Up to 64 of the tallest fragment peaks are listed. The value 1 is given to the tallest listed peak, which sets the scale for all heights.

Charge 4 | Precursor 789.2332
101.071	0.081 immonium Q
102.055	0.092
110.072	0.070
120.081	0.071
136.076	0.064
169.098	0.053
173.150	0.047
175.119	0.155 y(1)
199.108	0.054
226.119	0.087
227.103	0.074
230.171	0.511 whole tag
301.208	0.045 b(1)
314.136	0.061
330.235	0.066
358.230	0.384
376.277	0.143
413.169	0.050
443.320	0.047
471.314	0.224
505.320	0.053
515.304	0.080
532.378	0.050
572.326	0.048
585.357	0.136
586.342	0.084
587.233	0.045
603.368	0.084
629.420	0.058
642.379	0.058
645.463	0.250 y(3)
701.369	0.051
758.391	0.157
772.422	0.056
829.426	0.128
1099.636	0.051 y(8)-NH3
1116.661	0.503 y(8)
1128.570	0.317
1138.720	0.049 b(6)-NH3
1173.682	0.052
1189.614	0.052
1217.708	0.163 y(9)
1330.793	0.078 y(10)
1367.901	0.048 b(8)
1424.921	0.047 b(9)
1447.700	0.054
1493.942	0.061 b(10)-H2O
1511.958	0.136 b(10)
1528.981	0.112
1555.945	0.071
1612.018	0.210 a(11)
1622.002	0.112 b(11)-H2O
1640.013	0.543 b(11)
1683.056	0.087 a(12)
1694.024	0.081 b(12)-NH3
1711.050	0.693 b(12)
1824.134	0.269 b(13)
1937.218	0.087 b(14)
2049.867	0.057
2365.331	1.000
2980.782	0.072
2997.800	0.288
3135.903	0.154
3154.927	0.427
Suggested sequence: [TMT6plex]-AK[TMT6plex]RPLMVLGSQALLTPTSADK[TMT6plex]LR
Estimated confidence: 99%
Mods: a TMT 6/10/11-plex tag on the N-terminus, a TMT 6/10/11-plex tag on K2 and a TMT 6/10/11-plex tag on K21
Formula: C132[13C]12H252N35[15N]3O37S
Calculated mass: 3152.9040 Da
Mass error: -0.1 ppm
Matched intensity: 44%
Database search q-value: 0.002
Protein: 2-hydroxyacyl-CoA lyase 2 (ILVBL, A1L0T0)
Taxon: Homo sapiens
Precursor neutral mass: 3152.904 Da
Order not fixed by the main ion series: K2-L8, P16-D20, K21-L22

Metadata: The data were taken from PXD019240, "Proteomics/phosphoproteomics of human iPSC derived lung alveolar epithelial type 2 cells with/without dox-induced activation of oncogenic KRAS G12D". Organism(s): Homo sapiens. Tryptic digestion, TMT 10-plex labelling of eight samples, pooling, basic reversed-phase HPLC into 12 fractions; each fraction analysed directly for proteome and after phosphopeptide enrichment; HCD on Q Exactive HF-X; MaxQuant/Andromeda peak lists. Digestion: trypsin. The measurements were made on Q Exactive HF-X. Note that fragments of known charge are reported as if singly charged.